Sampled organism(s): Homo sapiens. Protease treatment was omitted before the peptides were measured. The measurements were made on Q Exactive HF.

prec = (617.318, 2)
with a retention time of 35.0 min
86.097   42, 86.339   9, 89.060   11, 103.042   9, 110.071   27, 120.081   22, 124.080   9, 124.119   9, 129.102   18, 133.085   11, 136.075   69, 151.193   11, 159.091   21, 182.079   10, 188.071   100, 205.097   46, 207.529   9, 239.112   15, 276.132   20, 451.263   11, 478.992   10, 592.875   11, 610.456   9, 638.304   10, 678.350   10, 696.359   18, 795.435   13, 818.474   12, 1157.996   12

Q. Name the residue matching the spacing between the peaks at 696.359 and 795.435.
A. Delta = 99.076; match: valine (V) (residue mass 99.068).

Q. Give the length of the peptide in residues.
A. The peptide has 11 residues.

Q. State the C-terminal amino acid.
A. Tryptophan, i.e. W.

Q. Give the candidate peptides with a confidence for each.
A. HTLVTSGVYAW, probability 0.99

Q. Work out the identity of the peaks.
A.
  86.097 L/I immonium
  110.071 H immonium
  136.075 Y immonium
  159.091 W immonium
  205.097 y1
  239.112 b2
  276.132 y2
  451.263 b4
  678.350 b7-H2O
  696.359 b7
  795.435 b8

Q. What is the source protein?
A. Protein-S-isoprenylcysteine O-methyltransferase (ICMT, O60725), residues 197 to 207.

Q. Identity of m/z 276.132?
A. The signal at m/z 276.132 corresponds to y2, namely the last 2 residues (AW), charge 1+.

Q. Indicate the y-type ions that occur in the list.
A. y1 and y2.